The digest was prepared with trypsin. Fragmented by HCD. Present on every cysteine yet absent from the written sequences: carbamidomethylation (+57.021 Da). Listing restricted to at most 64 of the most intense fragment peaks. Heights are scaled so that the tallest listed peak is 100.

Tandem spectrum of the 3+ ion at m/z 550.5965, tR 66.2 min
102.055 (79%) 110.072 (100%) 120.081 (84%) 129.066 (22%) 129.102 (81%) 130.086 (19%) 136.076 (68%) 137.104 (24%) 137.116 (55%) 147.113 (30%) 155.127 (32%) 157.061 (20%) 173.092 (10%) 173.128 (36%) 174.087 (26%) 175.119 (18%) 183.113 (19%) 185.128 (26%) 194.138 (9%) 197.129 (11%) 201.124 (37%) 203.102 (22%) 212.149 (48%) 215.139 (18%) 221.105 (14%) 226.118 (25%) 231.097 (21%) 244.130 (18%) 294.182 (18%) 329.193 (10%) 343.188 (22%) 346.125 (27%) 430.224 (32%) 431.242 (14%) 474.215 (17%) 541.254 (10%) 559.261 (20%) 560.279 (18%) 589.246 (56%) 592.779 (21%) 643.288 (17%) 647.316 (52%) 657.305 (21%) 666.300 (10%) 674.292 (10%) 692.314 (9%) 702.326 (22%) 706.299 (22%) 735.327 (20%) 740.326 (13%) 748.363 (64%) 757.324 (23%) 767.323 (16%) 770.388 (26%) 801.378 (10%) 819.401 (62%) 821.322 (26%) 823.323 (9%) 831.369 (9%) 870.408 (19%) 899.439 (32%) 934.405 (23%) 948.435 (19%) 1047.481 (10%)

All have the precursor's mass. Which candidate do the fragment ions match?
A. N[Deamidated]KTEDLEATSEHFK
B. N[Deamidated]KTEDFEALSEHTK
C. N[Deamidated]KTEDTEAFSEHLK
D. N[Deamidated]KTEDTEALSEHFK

A: N[Deamidated]KTEDLEATSEHFK. Counting the matched b and y ions gives 14 for A, 5 for B, 5 for C and 9 for D.

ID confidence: 0.99
Peaks accounted for:
147.11,y1 +K
294.18,y2 +F
431.24,y3 +H
560.28,y4 +E
647.32,y5 +S
748.36,y6 +T
819.40,y7 +A
948.44,y8 +E
244.13,b2 +N[Deamidated]K
173.09,b3++ +T
474.22,b4 +E
589.25,b5 +D
702.33,b6 +L
831.37,b7 +E
129.10,y1-H2O
130.09,y1-NH3
801.38,y7-H2O
226.12,b2-H2O
346.13,TED internal
102.06,imm E
110.07,imm H
120.08,imm F